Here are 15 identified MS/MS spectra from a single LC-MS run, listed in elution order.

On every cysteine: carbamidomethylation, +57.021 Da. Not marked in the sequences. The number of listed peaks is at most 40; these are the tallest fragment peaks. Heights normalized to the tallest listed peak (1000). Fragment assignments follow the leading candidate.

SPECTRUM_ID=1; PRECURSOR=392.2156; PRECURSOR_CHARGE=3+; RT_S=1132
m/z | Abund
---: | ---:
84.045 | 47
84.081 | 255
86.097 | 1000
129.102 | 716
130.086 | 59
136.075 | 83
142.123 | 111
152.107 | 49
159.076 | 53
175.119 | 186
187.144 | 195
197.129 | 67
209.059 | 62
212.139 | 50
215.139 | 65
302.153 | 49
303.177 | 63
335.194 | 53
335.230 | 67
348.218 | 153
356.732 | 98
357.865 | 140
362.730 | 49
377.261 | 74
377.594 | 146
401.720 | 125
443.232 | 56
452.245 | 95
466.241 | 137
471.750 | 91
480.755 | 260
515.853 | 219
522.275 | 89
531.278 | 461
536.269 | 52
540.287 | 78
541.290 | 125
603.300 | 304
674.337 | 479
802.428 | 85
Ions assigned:
m/z 175.119: y1
m/z 303.177: y2
m/z 466.241: y3
m/z 603.300: y4
m/z 302.153: y4++
m/z 674.337: y5
m/z 802.428: y6
m/z 401.720: y6++
m/z 452.245: y7++
m/z 480.755: y8++
m/z 531.278: y9++
m/z 215.139: b2
m/z 471.750: y8-H2O++
m/z 522.275: y9-H2O++
m/z 197.129: b2-H2O
m/z 187.144: a2
m/z 159.076: int(TG)
m/z 84.045: imm. Q-NH3
m/z 84.081: imm. K-NH3
m/z 86.097: imm. L/I
m/z 136.075: imm. Y
Best match: LTGTKAHYQR - 0.99
Intensity explained: 64%; Bond coverage: 9 of 9; Neutral mass: 1173.625 Da

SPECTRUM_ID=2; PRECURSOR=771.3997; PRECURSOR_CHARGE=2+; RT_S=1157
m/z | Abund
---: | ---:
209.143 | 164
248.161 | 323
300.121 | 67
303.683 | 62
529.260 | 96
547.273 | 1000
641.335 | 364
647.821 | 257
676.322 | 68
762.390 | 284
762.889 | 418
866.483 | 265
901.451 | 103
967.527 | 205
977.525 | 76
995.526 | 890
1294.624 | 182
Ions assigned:
m/z 248.161: y2
m/z 547.273: y5
m/z 676.322: y6
m/z 901.451: y8
m/z 641.335: b6
m/z 866.483: b8
m/z 995.526: b9
m/z 1294.624: b12
m/z 647.821: b12++
m/z 529.260: y5-H2O
m/z 977.525: b9-H2O
m/z 967.527: a9
m/z 762.390: precursor-H2O++
m/z 762.889: precursor-NH3++
m/z 300.121: int(PSD)
Best match: RAAEVNPKEPSDTK - 0.90
Intensity explained: 95%; Bond coverage: 4 of 13; Neutral mass: 1540.785 Da

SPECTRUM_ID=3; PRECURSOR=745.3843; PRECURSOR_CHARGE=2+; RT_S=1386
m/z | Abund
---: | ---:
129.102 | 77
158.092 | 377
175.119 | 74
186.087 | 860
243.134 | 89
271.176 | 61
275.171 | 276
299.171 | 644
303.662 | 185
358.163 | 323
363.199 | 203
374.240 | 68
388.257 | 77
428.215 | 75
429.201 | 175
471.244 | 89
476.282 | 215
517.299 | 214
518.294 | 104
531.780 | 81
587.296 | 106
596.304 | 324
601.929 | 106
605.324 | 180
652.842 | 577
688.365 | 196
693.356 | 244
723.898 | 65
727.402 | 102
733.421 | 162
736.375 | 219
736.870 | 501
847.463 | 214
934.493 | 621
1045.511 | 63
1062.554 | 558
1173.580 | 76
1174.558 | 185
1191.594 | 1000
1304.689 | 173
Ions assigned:
m/z 175.119: y1
m/z 363.199: y3
m/z 476.282: y4
m/z 605.324: y5
m/z 733.421: y6
m/z 847.463: y7
m/z 934.493: y8
m/z 1062.554: y9
m/z 531.780: y9++
m/z 1191.594: y10
m/z 596.304: y10++
m/z 1304.689: y11
m/z 652.842: y11++
m/z 688.365: y12++
m/z 186.087: b2
m/z 299.171: b3
m/z 428.215: b4
m/z 1173.580: y10-H2O
m/z 1174.558: y10-NH3
m/z 587.296: y10-H2O++
m/z 158.092: a2
m/z 271.176: a3
m/z 736.375: precursor-H2O++
m/z 736.870: precursor-NH3++
m/z 243.134: int(IE)
Best match: NAIEQSNKEISTR - 0.99
Intensity explained: 78%; Bond coverage: 11 of 12; Neutral mass: 1488.754 Da

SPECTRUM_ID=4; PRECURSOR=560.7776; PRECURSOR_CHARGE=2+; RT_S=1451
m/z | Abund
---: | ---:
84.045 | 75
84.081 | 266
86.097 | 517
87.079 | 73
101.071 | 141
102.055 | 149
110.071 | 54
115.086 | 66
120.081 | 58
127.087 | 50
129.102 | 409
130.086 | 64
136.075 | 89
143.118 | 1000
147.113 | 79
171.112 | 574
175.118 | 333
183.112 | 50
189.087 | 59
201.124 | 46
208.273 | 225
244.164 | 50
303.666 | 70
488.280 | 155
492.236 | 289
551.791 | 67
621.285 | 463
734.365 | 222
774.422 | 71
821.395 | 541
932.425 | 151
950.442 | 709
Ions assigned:
m/z 175.118: y1
m/z 492.236: y4
m/z 621.285: y5
m/z 734.365: y6
m/z 821.395: y7
m/z 950.442: y8
m/z 171.112: b2
m/z 932.425: y8-H2O
m/z 143.118: a2
m/z 183.112: int(SL-H2O)
m/z 189.087: int(TS)
m/z 201.124: int(SL)
m/z 84.045: imm. E-H2O
m/z 86.097: imm. L/I
m/z 102.055: imm. E
Best match: AVESLETSER - 0.99
Intensity explained: 72%; Bond coverage: 6 of 9; Neutral mass: 1119.541 Da

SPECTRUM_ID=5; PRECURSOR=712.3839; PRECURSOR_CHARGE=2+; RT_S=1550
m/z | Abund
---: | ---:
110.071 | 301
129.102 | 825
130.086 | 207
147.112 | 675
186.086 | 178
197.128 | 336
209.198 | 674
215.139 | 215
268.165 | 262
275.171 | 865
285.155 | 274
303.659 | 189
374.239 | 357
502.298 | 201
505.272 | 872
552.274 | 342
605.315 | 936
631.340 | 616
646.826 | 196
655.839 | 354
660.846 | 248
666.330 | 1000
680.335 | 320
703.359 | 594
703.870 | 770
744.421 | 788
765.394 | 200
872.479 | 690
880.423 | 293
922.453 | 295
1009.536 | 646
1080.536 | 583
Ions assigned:
m/z 147.112: y1
m/z 275.171: y3
m/z 374.239: y4
m/z 502.298: y5
m/z 631.340: y6
m/z 744.421: y7
m/z 872.479: y8
m/z 1009.536: y9
m/z 505.272: y9++
m/z 605.315: y11++
m/z 655.839: y12++
m/z 215.139: b2
m/z 552.274: b5
m/z 680.335: b6
m/z 922.453: b8
m/z 129.102: y1-H2O
m/z 130.086: y1-NH3
m/z 646.826: y12-H2O++
m/z 197.128: b2-H2O
m/z 268.165: b3-H2O
m/z 703.870: precursor-NH3++
m/z 285.155: int(QVG)
m/z 110.071: imm. H
Best match: LTAEHQIEQVGAK - 0.99
Intensity explained: 74%; Bond coverage: 10 of 12; Neutral mass: 1422.753 Da

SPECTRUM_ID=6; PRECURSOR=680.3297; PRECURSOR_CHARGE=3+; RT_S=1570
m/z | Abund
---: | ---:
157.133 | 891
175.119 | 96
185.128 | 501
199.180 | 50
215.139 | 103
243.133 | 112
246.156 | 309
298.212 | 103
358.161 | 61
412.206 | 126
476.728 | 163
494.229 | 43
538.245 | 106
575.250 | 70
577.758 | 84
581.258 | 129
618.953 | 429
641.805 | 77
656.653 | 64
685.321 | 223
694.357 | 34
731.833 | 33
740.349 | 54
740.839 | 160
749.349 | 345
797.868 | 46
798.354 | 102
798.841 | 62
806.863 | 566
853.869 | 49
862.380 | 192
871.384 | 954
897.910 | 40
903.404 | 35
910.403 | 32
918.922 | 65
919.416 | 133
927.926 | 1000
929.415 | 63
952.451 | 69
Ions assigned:
m/z 175.119: y1
m/z 246.156: y2
m/z 694.357: y5
m/z 412.206: y6++
m/z 952.451: y7
m/z 476.728: y7++
m/z 927.926: y15++
m/z 618.953: y15+++
m/z 656.653: y16+++
m/z 185.128: b2
m/z 918.922: y15-H2O++
m/z 919.416: y15-NH3++
m/z 157.133: a2
Best match: AIVEDQSKSEEERYEAR - 0.90
Intensity explained: 50%; Bond coverage: 7 of 16; Neutral mass: 2037.967 Da

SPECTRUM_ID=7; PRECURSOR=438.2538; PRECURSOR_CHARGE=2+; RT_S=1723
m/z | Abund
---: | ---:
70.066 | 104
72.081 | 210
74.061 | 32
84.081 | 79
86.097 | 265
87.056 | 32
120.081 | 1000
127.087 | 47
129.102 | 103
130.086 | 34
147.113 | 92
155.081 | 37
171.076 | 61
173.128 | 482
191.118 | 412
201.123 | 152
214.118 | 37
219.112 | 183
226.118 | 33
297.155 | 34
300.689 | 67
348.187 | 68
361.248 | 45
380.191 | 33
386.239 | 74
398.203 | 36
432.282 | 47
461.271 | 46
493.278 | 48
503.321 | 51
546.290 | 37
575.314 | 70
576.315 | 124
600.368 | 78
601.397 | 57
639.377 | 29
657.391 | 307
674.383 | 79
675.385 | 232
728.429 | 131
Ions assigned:
m/z 147.113: y1
m/z 361.248: y3
m/z 432.282: y4
m/z 503.321: y5
m/z 600.368: y6
m/z 300.689: y6++
m/z 657.391: y7
m/z 728.429: y8
m/z 219.112: b2
m/z 129.102: y1-H2O
m/z 130.086: y1-NH3
m/z 639.377: y7-H2O
m/z 191.118: a2
m/z 127.087: int(GP-CO)
m/z 155.081: int(GP)
m/z 226.118: int(AGP)
m/z 297.155: int(AGPA)
m/z 70.066: imm. P
m/z 74.061: imm. T
m/z 84.081: imm. K-NH3
m/z 86.097: imm. L/I
m/z 120.081: imm. F
Best match: FAGPAATLK - 0.99
Intensity explained: 63%; Bond coverage: 7 of 8; Neutral mass: 874.493 Da

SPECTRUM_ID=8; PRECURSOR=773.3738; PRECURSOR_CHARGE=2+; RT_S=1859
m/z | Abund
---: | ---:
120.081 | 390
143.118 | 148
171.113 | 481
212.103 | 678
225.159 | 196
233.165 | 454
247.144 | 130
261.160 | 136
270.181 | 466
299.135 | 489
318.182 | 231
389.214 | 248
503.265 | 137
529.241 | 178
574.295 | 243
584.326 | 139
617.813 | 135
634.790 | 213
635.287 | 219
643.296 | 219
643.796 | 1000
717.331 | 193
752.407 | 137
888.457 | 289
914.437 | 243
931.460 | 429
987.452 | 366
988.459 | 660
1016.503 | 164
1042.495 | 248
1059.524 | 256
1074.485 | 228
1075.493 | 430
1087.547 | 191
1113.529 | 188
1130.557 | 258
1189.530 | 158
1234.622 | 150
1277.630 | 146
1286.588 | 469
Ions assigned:
m/z 987.452: y8
m/z 1074.485: y9
m/z 643.296: y11++
m/z 261.160: b2
m/z 233.165: a2
m/z 299.135: int(PNS)
m/z 120.081: imm. F
Best match: IFPNSPEENFSHK - 0.90
Intensity explained: 19%; Bond coverage: 3 of 12; Neutral mass: 1544.733 Da

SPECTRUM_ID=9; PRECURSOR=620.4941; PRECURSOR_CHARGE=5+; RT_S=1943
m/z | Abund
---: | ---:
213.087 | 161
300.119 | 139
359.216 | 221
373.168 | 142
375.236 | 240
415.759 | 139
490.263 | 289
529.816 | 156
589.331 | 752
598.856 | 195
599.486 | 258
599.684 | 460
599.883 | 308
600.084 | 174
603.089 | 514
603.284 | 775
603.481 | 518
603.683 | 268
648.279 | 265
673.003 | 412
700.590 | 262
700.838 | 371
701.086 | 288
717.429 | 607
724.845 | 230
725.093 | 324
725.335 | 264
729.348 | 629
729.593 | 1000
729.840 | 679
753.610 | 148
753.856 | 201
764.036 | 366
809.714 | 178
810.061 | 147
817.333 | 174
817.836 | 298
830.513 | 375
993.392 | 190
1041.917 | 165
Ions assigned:
m/z 375.236: y3
m/z 490.263: y4
m/z 589.331: y5
m/z 717.429: y6
m/z 359.216: y6++
m/z 830.513: y7
m/z 415.759: y7++
m/z 529.816: y9++
m/z 673.003: y19+++
m/z 764.036: y22+++
m/z 809.714: y23+++
m/z 603.089: y29^5
m/z 300.119: b3
m/z 603.284: y29^5 iso1
m/z 603.481: y29^5 iso2
m/z 603.683: y29^5 iso3
Best match: SPDGSVEHTGDNRTGAGDGDDEVIKVDLSR - 0.90
Intensity explained: 45%; Bond coverage: 11 of 29; Neutral mass: 3097.434 Da

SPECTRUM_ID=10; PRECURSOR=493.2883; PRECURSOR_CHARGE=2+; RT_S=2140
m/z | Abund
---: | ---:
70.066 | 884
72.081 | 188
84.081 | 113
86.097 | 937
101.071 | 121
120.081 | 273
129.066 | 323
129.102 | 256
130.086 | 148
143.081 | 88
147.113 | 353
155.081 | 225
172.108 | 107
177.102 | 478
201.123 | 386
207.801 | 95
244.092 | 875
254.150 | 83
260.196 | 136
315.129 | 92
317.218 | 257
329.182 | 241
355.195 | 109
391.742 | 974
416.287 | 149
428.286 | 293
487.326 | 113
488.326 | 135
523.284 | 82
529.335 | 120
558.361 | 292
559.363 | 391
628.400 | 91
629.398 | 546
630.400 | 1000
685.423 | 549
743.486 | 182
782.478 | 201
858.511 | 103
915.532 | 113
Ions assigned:
m/z 147.113: y1
m/z 260.196: y2
m/z 317.218: y3
m/z 416.287: y4
m/z 487.326: y5
m/z 558.361: y6
m/z 629.398: y7
m/z 129.066: b2
m/z 244.092: b3
m/z 129.102: y1-H2O
m/z 130.086: y1-NH3
m/z 101.071: a2
m/z 72.081: imm. V
m/z 84.081: imm. K-NH3
m/z 86.097: imm. L/I
Best match: AGDIAAAVGLK - 0.99
Intensity explained: 40%; Bond coverage: 9 of 10; Neutral mass: 984.562 Da
Probable co-eluting peptide: GFPGVTPALK/2 at m/z 493.79, with y4 428.286, y5 529.335, y6 628.400, y7 685.423, y8 782.478

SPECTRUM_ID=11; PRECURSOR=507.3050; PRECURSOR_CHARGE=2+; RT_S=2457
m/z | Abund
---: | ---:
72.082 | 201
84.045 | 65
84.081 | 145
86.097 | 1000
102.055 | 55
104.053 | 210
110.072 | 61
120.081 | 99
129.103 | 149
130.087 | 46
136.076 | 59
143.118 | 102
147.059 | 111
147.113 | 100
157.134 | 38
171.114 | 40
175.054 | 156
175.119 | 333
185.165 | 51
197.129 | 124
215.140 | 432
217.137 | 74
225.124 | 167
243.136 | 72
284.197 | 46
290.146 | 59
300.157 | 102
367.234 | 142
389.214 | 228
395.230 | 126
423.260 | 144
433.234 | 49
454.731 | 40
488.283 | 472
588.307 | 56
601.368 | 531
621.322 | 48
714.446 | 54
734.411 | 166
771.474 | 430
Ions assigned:
m/z 175.119: y1
m/z 290.146: y2
m/z 389.214: y3
m/z 488.283: y4
m/z 601.368: y5
m/z 714.446: y6
m/z 771.474: y7
m/z 243.136: b2
m/z 300.157: b3
m/z 225.124: b2-H2O
m/z 395.230: b4-H2O
m/z 102.055: a1
m/z 215.140: a2
m/z 143.118: int(LG-CO)
m/z 171.114: int(LG)
m/z 284.197: int(LGL)
m/z 72.082: imm. V
m/z 84.045: imm. E-H2O
m/z 86.097: imm. L/I
Best match: ELGLLVVDR - 0.99
Intensity explained: 69%; Bond coverage: 7 of 8; Neutral mass: 1012.595 Da

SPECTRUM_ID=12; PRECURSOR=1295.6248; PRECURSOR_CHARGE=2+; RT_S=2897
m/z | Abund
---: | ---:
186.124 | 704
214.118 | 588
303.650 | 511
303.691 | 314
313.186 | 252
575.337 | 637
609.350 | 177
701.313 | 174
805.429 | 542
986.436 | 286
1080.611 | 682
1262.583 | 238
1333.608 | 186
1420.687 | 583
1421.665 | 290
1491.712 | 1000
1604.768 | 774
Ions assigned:
m/z 575.337: y5
m/z 805.429: y7
m/z 1420.687: y13
m/z 1491.712: y14
m/z 214.118: b2
m/z 313.186: b3
m/z 701.313: b7
m/z 986.436: b10
m/z 186.124: a2
Best match: NVVDGDTGEVIASANDEVTESVLEK - 0.90
Intensity explained: 60%; Bond coverage: 8 of 24; Neutral mass: 2589.235 Da

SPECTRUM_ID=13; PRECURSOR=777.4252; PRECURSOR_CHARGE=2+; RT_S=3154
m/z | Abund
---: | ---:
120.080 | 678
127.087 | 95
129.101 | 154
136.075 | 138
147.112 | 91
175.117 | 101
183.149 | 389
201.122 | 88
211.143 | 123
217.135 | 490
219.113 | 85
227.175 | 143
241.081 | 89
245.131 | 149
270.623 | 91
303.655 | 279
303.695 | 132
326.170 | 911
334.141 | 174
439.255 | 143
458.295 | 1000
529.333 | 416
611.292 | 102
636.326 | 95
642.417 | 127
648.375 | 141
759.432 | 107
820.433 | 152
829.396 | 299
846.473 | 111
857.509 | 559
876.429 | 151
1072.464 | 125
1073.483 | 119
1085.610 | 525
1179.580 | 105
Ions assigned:
m/z 147.112: y1
m/z 458.295: y4
m/z 529.333: y5
m/z 642.417: y6
m/z 857.509: y8
m/z 1085.610: y10
m/z 648.375: y12++
m/z 129.101: y1-H2O
m/z 241.081: b2-H2O
m/z 326.170: int(PID)
m/z 439.255: int(PIDL)
Best match: [+42.0106]-SEPIDLSQIAPTLK - 0.99
Intensity explained: 48%; Bond coverage: 7 of 13; Neutral mass: 1552.836 Da

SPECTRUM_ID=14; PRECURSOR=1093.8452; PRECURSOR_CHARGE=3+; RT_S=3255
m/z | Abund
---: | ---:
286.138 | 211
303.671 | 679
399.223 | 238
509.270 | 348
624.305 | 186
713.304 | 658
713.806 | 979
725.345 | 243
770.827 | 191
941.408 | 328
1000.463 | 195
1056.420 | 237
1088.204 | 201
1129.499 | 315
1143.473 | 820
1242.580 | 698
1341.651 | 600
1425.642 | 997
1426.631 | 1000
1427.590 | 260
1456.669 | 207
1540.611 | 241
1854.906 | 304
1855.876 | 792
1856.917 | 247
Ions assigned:
m/z 509.270: y5
m/z 624.305: y6
m/z 725.345: y7
m/z 941.408: y9
m/z 1056.420: y10
m/z 1143.473: y11
m/z 713.304: y14++
m/z 1540.611: y15
m/z 770.827: y15++
m/z 1000.463: b9
m/z 1129.499: b10
m/z 1242.580: b11
m/z 1341.651: b12
m/z 1456.669: b13
m/z 1854.906: b17
m/z 286.138: int(DGL)
m/z 399.223: int(DGLL)
m/z 713.806: y14++ iso1
Best match: VANEESRVDELVDGLLDPNASDTDTDGFSAK - 0.90
Intensity explained: 63%; Bond coverage: 13 of 30; Neutral mass: 3278.514 Da

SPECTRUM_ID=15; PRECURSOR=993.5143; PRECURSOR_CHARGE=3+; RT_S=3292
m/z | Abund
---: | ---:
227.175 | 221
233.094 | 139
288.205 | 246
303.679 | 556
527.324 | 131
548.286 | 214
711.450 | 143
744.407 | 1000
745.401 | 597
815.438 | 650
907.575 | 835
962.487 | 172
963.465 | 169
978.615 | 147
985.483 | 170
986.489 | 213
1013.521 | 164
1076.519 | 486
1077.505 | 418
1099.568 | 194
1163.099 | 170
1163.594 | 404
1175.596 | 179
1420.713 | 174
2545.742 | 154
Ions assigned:
m/z 288.205: y2
m/z 548.286: y4
m/z 744.407: y6
m/z 815.438: y7
m/z 962.487: y8
m/z 1076.519: y9
m/z 1175.596: y10
m/z 227.175: b2
m/z 985.483: b9
Best match: LLESQQTNAILTTFNEVNM[+15.9949]APVMELR - 0.90
Intensity explained: 42%; Bond coverage: 9 of 25; Neutral mass: 2977.521 Da

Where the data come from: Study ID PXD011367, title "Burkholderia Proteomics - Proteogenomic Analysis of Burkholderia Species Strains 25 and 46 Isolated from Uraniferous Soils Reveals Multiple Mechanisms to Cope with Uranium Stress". Sample organism: Burkholderia sp. H5.7(2011). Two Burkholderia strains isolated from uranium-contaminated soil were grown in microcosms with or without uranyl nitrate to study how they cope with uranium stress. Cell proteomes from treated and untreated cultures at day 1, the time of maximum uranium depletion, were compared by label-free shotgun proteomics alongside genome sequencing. Conditions of this sample: strain: SRS-46; genome: SAMN08567954; material: cells; treatment: uranyl nitrate; dose: 1000 µM uranium; time: 1 day; medium: 4 M medium with 0.04% yeast extract. For digestion, trypsin was used. Acquisition instrument: Q Exactive.